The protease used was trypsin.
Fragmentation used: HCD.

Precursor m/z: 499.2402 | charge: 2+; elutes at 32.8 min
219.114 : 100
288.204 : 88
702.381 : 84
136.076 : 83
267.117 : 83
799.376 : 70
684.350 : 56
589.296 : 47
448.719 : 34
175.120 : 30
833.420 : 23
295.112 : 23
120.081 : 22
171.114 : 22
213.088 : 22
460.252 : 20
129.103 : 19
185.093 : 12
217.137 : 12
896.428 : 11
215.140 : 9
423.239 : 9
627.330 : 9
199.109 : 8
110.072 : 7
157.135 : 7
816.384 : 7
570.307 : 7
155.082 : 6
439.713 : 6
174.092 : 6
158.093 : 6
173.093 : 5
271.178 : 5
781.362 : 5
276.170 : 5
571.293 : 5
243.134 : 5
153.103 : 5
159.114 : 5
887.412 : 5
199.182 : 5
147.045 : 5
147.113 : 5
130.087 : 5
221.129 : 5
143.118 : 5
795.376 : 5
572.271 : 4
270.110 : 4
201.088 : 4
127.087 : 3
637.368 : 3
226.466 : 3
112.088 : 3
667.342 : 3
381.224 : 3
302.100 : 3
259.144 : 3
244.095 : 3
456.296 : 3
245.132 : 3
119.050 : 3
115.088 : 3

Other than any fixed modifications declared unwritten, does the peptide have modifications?
No modification to report.

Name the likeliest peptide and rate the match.
TPDGGFFTR
Posterior probability: 99%

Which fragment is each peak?
112.088  Imm-R-NH3
120.081  Imm-F
158.093  y1-NH3
171.114  a2
175.120  y1
199.109  b2
259.144  y2-NH3
270.110  internal PDG
276.170  y2
423.239  y3
439.713  y8-H2O 2+
448.719  y8 2+
570.307  y4
627.330  y5
684.350  y6
781.362  y7-H2O
799.376  y7
896.428  y8
Likely also present: YMIEGDLR, charge 2, m/z 498.74; its peaks: y2 288.204, b2 295.112, y4 460.252, y5 589.296, y6 702.381, y7 833.420